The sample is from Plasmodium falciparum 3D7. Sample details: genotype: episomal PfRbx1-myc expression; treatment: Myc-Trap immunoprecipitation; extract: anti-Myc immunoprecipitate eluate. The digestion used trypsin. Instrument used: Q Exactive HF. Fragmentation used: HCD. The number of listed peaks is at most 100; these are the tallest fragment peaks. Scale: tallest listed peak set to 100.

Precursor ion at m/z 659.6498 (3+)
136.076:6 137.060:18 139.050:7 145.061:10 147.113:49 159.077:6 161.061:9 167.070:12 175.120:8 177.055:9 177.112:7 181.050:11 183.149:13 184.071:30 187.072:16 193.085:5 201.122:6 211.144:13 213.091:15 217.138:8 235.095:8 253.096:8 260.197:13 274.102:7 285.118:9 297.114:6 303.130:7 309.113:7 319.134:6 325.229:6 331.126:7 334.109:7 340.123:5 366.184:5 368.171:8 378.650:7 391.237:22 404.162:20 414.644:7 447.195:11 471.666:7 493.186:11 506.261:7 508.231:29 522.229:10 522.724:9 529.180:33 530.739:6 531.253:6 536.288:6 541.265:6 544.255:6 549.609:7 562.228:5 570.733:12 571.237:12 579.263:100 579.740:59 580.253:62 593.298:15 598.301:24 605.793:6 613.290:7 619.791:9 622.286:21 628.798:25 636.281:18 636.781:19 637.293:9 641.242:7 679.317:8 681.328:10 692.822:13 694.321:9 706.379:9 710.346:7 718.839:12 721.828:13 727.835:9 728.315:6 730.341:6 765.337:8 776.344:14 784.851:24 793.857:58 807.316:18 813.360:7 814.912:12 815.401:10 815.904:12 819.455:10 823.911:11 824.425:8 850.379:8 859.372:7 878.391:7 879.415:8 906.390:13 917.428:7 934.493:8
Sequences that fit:
#1 GSGEPLIDVHDLISDMIK with a calcium ion in place of two protons (+37.947 Da) (unlocalised) [highly likely]
Observed mass: 1975.928 Da
Annotation: y(1)+ = 147.113 | y(2)+ = 260.197 | y(3)+ = 391.237 | y(4)+ = 506.261 | y(5)+ = 593.298 | y(6)+ = 706.379 | y(7)+ = 819.455 | y(8)+ = 934.493 | y(9)++ = 536.288 | y(12)++ = 718.839 | y(14)++ = 823.911 | b(2)+ = 145.061 | b(4)+ = 331.126 | b(6)+ = 541.265 | b(8)+ = 807.316 | b(9)+ = 906.390 | b(10)++ = 522.229 | b(11)++ = 579.740 | b(12)++ = 636.281 | b(13)++ = 692.822 | b(15)++ = 793.857 | b(16)++ = 859.372 | y(14)-H2O++ = 814.912 | y(14)-NH3++ = 815.401 | y(15)-H2O++ = 879.415 | b(3)-H2O+ = 184.071 | b(11)-H2O++ = 570.733 | b(15)-H2O++ = 784.851 | b(16)-H2O++ = 850.379 | a(4)+ = 303.130 | a(9)+ = 878.391 | int. SGE = 274.102 | int. SDM = 334.109 | b(11)-H2O++ 13C = 571.237 | b(12)++ 13C = 636.781 | y(14)-NH3++ 13C = 815.904